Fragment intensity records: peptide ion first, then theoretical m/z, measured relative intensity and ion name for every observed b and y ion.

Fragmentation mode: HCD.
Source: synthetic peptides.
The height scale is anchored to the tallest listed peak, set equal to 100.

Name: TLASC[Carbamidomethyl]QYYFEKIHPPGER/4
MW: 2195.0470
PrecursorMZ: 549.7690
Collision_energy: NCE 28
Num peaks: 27
175.12 4 y1
215.14 34 b2
229.62 1 y4^2
278.15 15 y5^2
286.18 3 b3
346.68 4 y6^2
403.22 1 y7^2
403.88 1 y10^3
458.24 7 y4
458.24 7 y11^3
467.27 4 y8^2
512.59 1 y12^3
531.79 5 y9^2
555.28 25 y13^3
555.29 25 y5
605.32 15 y10^2
608.62 21 y14^3
631.64 2 b16^3
637.63 33 y15^3
661.31 100 y16^3
686.85 21 y11^2
692.35 6 y6
699.01 4 y17^3
768.39 22 y12^2
805.43 2 y7
832.41 8 y13^2
912.43 5 y14^2

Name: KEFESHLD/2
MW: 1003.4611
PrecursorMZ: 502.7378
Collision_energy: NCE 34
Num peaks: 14
134.04 11 y1
247.13 57 y2
258.14 17 b2
379.68 100 b6^2
384.19 53 y3
405.21 6 b3
436.22 14 b7^2
471.22 49 y4
534.26 8 b4
600.26 19 y5
621.29 27 b5
747.33 62 y6
758.35 81 b6
876.37 45 y7

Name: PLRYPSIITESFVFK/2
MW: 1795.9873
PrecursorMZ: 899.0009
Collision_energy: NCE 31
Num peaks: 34
147.11 33 y1
211.14 4 b2
294.18 100 y2
367.25 15 b3
393.25 22 y3
414.24 4 b7^2
470.78 11 b8^2
521.31 16 b9^2
530.31 9 b4
540.32 11 y4
585.82 20 y10^2
585.83 20 b10^2
627.35 18 y5
627.36 18 b5
629.35 50 b11^2
702.88 10 b12^2
714.39 4 b6
752.41 17 b13^2
756.39 6 y6
793.93 3 y13^2
825.95 6 b14^2
827.48 16 b7
857.44 17 y7
940.56 30 b8
970.52 5 y8
1041.61 13 b9
1170.64 27 y10
1170.65 27 b10
1257.68 18 b11
1267.69 14 y11
1404.75 36 b12
1430.76 6 y12
1503.82 57 b13
1650.89 13 b14

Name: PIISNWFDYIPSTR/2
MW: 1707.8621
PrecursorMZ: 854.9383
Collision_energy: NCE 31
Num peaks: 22
175.12 10 y1
211.14 86 b2
276.17 3 y2
324.23 25 b3
363.20 3 y3
411.26 12 b4
460.25 100 y4
525.30 8 b5
573.34 16 y5
711.38 9 b6
736.40 33 y6
851.43 32 y7
858.45 3 b7
973.48 7 b8
998.49 60 y8
1136.54 4 b9
1184.57 29 y9
1249.63 2 b10
1298.62 20 y10
1385.65 54 y11
1498.73 35 y12
1611.82 3 y13

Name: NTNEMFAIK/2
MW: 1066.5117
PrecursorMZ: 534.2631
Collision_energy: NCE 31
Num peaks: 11
147.11 59 y1
216.10 50 b2
260.20 32 y2
330.14 2 b3
331.23 40 y3
459.18 6 b4
478.30 56 y4
609.34 45 y5
738.39 51 y6
852.43 100 y7
953.48 11 y8

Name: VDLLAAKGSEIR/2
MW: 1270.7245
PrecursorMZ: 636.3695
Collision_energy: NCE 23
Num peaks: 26
175.12 8 y1
215.10 4 b2
288.20 53 y2
328.19 37 b3
345.20 1 y6^2
380.72 1 y7^2
416.24 10 y8^2
417.25 2 y3
441.27 12 b4
472.78 20 y9^2
504.28 5 y4
512.31 14 b5
529.32 100 y10^2
561.30 44 y5
583.34 15 b6
586.84 15 y11^2
689.39 21 y6
711.44 4 b7
760.43 26 y7
768.46 2 b8
831.47 28 y8
855.49 1 b9
944.55 6 y9
984.54 16 b10
1057.64 1 y10
1097.62 2 b11

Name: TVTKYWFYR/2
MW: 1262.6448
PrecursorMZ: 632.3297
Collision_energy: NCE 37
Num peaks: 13
175.12 23 y1
201.12 26 b2
302.17 3 b3
338.18 7 y2
481.75 4 y6^2
485.25 16 y3
532.27 3 y7^2
593.33 3 b5
671.33 48 y4
834.39 100 y5
962.49 29 y6
1063.54 67 y7
1162.60 2 y8

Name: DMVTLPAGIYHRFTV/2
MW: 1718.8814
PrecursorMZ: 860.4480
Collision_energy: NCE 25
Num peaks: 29
247.07 15 b2
346.14 15 b3
366.20 1 y3
447.19 32 b4
496.77 1 y8^2
522.30 6 y4
532.29 5 y9^2
560.27 12 b5
580.81 40 y10^2
637.36 14 y11^2
657.33 1 b6
659.36 5 y5
677.85 3 b12^2
687.88 19 y12^2
737.41 10 y13^2
751.38 6 b13^2
785.39 1 b8
801.91 11 b14^2
802.93 10 y14^2
822.43 12 y6
898.47 2 b9
935.51 2 y7
992.53 7 y8
1061.53 1 b10
1063.57 4 y9
1160.62 100 y10
1198.59 2 b11
1273.71 5 y11
1374.75 6 y12

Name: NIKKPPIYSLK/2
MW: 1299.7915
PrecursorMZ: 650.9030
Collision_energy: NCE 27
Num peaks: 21
147.11 9 y1
228.13 20 b2
260.20 4 y2
347.23 4 y3
356.23 5 b3
409.24 2 y7^2
473.29 2 y8^2
484.32 14 b4
510.29 4 y4
521.31 2 b9^2
537.34 25 y9^2
577.85 5 b10^2
593.88 5 y10^2
720.43 4 y6
791.51 2 b7
817.48 100 y7
945.58 37 y8
954.58 3 b8
1041.61 2 b9
1073.67 23 y9
1154.69 2 b10

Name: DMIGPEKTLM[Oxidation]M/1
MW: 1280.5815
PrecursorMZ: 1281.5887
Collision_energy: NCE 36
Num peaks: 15
247.07 33 b2
297.09 16 y2
360.16 12 b3
410.18 7 y3
417.18 15 b4
514.23 6 b5
639.32 47 y5
643.28 16 b6
771.37 19 b7
865.42 28 y7
872.42 100 b8
922.44 46 y8
985.50 49 b9
1035.52 11 y9
1132.54 6 b10

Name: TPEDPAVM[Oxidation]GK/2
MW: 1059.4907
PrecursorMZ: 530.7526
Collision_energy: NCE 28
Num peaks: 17
147.11 5 y1
199.11 20 b2
204.13 7 y2
309.67 9 y6^2
328.15 9 b3
351.17 6 y3
367.18 2 y7^2
431.70 2 y8^2
443.18 28 b4
450.24 3 y4
480.23 100 y9^2
521.28 4 y5
618.33 52 y6
710.34 17 b7
733.35 17 y7
857.37 3 b8
862.40 20 y8